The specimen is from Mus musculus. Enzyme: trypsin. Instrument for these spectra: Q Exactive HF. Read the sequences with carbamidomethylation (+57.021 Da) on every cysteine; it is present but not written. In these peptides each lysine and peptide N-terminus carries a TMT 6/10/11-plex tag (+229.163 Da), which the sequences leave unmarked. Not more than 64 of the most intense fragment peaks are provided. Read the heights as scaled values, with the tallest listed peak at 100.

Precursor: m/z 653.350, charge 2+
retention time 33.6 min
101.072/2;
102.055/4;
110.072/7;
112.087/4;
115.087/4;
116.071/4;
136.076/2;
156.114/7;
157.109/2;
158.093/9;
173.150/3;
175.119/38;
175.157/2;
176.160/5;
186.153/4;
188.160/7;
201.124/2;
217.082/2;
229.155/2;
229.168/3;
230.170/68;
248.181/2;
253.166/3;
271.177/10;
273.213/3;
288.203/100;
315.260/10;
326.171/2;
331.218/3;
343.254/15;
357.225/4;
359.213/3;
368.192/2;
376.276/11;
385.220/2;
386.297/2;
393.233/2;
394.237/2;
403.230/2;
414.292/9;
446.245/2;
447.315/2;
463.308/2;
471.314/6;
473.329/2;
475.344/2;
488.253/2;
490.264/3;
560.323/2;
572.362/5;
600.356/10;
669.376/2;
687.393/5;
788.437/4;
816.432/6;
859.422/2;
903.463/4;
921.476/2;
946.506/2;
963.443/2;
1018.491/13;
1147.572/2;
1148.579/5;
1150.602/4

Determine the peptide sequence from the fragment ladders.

Precursor (2+) at m/z 653.350: neutral mass 1304.685 Da.

In the y series, reading runs from the C-terminus and begins at water plus a proton (19.018):
y1 175.119: +156.101 = R
y2 288.203: +113.084 = L/I
y3 403.230: +115.027 = maybe D
y4 490.264: +87.034 = S
y? 963.443: +473.179 = a stretch of undetermined residues
Final y -> MH+: 342.25 = L/I with the terminal +229.16

Starting from a proton (1.007), the b series reads from the N-terminus:
b1 343.254: +342.247 = L/I with the terminal +229.16
b2 414.292: +71.038 = A
b3 471.314: +57.022 = G
b4 600.356: +129.042 = E
b5 687.393: +87.037 = S
b6 816.432: +129.039 = E
b7 903.463: +87.031 = S
b8 1018.491: +115.028 = maybe D
From the final b ion to the whole peptide (MH+ minus water): 269.19 = a gap that fits L/I + R (order open)

Together the steps give LAGESES(115.028 Da)LR, with each open stretch written as its mass. Leu and Ile weigh the same, so both are written L.

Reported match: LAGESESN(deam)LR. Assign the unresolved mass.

Gap 115.028 -> N(deam) (115.027)
Calculated mass 1304.677 Da; observed 1304.685 Da.

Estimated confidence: confident
Annotation: y(1) +R = 175.119; y(2) +L = 288.203; y(3) +N(deam) = 403.230; y(4) +S = 490.264; y(9) = 963.443; b(1) +L = 343.254; b(2) +A = 414.292; b(3) +G = 471.314; b(4) +E = 600.356; b(5) +S = 687.393; b(6) +E = 816.432; b(7) +S = 903.463; b(8) +N(deam) = 1018.491; y(1)-H2O = 157.109; y(1)-NH3 = 158.093; y(2)-NH3 = 271.177; y(3)-H2O = 385.220; b(5)-H2O = 669.376; a(1) = 315.260; a(2) = 386.297; a(4) = 572.362; a(6) = 788.437; internal-ES = 217.082; imm. E = 102.055; imm. R-NH3 = 112.087; whole tag = 230.170